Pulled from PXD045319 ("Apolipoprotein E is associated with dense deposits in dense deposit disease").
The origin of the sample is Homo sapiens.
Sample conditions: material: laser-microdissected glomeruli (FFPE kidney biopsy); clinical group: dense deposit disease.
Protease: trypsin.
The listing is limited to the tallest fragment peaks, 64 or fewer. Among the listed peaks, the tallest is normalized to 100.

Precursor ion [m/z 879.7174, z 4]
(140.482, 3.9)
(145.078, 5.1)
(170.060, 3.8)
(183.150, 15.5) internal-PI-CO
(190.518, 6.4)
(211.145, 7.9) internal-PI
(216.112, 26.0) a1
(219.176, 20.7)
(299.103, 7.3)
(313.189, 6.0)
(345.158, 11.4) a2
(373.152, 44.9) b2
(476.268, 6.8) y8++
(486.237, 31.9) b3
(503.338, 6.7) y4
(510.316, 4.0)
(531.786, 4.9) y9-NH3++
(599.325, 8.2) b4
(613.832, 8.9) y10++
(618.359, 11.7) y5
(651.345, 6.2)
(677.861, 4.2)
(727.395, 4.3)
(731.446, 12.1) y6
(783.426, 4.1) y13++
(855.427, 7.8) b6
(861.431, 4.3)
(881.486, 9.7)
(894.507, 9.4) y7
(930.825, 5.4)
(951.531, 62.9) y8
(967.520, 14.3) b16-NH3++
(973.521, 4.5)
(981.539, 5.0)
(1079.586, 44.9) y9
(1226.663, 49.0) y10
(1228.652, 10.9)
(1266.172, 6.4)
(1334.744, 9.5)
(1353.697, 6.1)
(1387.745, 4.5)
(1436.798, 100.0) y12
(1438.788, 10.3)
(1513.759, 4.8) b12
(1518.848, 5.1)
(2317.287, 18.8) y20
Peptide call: (cam)-WELLQQMNVGTRPINLEPIFQGYIDSLKR
Probability correct: 0.75
Precursor neutral mass: 3514.840 Da